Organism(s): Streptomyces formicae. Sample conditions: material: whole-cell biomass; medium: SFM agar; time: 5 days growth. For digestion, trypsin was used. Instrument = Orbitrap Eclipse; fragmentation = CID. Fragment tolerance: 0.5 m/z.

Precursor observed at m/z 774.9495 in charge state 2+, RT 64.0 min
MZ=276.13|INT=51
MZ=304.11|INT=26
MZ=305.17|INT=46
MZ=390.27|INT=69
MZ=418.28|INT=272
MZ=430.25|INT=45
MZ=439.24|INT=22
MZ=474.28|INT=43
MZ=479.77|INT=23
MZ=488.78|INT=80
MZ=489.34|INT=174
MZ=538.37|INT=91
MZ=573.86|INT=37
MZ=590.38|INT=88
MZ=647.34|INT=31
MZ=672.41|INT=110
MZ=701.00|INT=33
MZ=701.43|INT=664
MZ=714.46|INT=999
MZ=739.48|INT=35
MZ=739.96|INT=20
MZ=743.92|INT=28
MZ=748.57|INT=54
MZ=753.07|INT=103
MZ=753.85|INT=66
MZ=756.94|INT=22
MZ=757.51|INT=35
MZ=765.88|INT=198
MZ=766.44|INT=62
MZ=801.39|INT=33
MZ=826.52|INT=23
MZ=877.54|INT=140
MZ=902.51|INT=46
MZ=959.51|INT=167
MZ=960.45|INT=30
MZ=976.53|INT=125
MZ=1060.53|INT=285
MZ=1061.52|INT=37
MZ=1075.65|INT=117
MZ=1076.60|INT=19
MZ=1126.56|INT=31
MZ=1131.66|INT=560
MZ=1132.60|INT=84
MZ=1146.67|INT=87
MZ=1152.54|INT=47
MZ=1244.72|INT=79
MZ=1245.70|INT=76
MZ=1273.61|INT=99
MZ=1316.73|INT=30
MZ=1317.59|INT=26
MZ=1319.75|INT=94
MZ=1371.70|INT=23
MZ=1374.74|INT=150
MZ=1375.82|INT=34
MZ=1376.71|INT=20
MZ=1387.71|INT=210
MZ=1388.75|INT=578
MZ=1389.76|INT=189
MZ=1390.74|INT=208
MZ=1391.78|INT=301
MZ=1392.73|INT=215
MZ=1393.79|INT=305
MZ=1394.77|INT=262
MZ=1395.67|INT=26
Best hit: [+304.2071]-LATGTEVVAVER
Match probability: 99%
Chemical formula: C61[13C]7H118N16[15N]2O22
Precursor mass error: +0.1 ppm
Intensity explained: 37%
Bond coverage: 11 of 11
Species: Streptomyces formicae
Observed mass: 1547.884 Da
Residues the ladder does not order: none
Fragment matches: 304.11 (y2) | 474.28 (y4) | 672.41 (y6) | 801.39 (y7) | 902.51 (y8) | 959.51 (y9) | 1060.53 (y10) | 1131.66 (y11) | 418.28 (b1) | 489.34 (b2) | 590.38 (b3) | 647.34 (b4) | 748.57 (b5) | 877.54 (b6) | 976.53 (b7) | 1075.65 (b8) | 1146.67 (b9) | 1245.70 (b10) | 1374.74 (b11) | 390.27 (a1) | 765.88 (p-H2O^2) | 960.45 (y9 M+1) | 1061.52 (y10 M+1) | 1076.60 (b8 M+1) | 1132.60 (y11 M+1) | 1375.82 (b11 M+1)